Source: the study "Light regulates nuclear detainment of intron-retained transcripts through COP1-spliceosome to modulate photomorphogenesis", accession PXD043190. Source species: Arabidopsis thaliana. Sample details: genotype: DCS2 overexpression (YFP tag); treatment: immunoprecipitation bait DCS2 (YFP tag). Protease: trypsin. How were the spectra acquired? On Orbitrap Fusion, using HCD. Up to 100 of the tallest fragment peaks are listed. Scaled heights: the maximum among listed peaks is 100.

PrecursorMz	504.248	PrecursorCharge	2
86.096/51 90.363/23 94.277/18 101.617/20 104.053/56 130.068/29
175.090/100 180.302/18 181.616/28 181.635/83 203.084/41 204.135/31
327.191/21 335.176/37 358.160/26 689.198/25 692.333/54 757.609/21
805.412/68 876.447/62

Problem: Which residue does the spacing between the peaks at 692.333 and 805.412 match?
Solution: The peaks are 113.079 apart, matching leucine or isoleucine (L/I) with residue mass 113.084.

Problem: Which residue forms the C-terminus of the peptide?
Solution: It is lysine (K).

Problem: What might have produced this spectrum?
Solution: MAIDELMGK (confidence 0.99)

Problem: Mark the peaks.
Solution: imm(L/I) (86.096) | imm(M) (104.053) | a2 (175.090) | b2 (203.084) | y2 (204.135) | y3 (335.176) | internal IDE (358.160) | y6 (692.333) | y7 (805.412) | y8 (876.447)

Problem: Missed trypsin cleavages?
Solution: Missed sites: 0.

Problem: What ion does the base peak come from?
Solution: m/z 175.090 corresponds to a2, i.e. the first 2 residues (MA), charge 1+, minus CO.

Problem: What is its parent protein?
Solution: Protein PLASTID MOVEMENT IMPAIRED 1 (PMI1, Q9C8E6), residues 594 to 602 (other genes whose proteins hold it: 2).